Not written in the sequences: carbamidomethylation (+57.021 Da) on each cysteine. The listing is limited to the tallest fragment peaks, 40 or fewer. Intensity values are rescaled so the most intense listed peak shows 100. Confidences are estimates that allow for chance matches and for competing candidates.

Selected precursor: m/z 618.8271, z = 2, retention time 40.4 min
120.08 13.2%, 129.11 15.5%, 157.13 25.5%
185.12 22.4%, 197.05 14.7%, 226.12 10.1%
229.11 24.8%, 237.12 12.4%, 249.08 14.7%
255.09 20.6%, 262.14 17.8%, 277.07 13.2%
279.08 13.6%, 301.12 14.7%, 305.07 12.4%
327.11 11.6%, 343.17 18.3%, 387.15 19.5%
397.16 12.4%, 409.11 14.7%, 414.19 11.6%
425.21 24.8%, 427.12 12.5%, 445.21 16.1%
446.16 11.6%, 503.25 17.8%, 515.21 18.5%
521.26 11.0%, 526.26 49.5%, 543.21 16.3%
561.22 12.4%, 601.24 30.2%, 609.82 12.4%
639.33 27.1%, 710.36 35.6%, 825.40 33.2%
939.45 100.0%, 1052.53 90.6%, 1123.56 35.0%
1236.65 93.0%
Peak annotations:
| m/z | ion |
|---|---|
| 157.13 | a2 |
| 185.12 | b2 |
| 262.14 | y2 |
| 301.12 | internal-NDA |
| 425.21 | y3 |
| 609.82 | precursor-H2O²⁺ |
| 639.33 | y5 |
| 710.36 | y6 |
| 825.40 | y7 |
| 939.45 | y8 |
| 1052.53 | y9 |
| 1123.56 | y10 |
| 1236.65 | precursor |
Likeliest peptide: LALNDALTYDK (near certain, 99%)
Modifications: none | Share of listed intensity explained: 54% | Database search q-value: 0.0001

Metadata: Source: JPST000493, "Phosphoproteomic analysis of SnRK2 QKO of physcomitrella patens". Recorded for this sample: organism: Physcomitrella patens. The digesting enzyme was trypsin. Mass spectrometer: TripleTOF 5600.